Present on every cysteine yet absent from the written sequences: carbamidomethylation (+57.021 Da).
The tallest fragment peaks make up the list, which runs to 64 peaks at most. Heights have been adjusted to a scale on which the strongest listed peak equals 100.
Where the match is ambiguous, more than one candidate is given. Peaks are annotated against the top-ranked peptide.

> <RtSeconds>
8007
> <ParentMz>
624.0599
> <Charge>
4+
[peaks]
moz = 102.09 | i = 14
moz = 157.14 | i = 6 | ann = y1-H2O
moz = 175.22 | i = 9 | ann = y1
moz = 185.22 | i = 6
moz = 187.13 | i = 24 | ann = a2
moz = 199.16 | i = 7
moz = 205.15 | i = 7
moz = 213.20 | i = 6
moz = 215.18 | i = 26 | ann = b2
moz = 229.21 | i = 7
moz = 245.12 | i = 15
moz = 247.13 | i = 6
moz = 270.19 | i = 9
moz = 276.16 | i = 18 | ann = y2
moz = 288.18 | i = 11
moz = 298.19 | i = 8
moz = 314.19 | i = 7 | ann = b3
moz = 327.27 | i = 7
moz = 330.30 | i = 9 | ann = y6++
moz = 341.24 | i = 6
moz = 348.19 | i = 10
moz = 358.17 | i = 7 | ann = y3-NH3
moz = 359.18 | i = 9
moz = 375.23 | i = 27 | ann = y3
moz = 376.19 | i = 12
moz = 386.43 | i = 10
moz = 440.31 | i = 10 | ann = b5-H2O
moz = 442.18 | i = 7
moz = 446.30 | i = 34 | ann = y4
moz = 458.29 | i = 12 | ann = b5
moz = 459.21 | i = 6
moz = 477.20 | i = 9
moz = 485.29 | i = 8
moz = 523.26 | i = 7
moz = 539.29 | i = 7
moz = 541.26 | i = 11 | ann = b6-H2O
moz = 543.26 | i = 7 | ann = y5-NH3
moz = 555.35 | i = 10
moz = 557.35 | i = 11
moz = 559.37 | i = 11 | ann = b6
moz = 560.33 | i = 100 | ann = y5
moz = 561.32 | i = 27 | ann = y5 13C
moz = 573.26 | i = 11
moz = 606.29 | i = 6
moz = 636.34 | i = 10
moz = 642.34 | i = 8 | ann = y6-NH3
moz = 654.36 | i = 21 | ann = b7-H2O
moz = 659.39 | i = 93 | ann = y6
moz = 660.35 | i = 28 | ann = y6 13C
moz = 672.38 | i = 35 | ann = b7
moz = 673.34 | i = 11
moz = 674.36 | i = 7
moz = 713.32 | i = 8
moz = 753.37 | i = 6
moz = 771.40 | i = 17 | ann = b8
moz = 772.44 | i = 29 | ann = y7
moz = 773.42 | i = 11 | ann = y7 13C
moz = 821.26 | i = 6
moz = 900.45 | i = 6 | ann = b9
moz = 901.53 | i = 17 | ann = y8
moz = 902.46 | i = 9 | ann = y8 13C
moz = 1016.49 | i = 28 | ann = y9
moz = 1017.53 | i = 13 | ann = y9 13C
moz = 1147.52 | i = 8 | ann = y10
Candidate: VDVGSTLVESAGETMDEIVNAVTR via the M+1 peak
Reliability: good
Modified residues: none
Intensity explained: 70%
Backbone bonds with an ion: 17 of 23
Precursor neutral mass: 2492.210 Da (M+1 peak)
Order not shown by the fragments: V1-D2, G4-S5, S10-T14

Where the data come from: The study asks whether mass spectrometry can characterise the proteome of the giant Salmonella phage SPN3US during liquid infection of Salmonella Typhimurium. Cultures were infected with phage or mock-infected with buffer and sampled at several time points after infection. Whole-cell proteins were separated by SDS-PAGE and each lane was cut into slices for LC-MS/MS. Recorded for this sample: organism: Salmonella enterica serovar Typhimurium; material: cells; medium: M9CA medium with glucose. The proteins underwent trypsin digestion. Analysis was carried out on Orbitrap Fusion Lumos. MS2 resolution: low (0.5 m/z tolerance).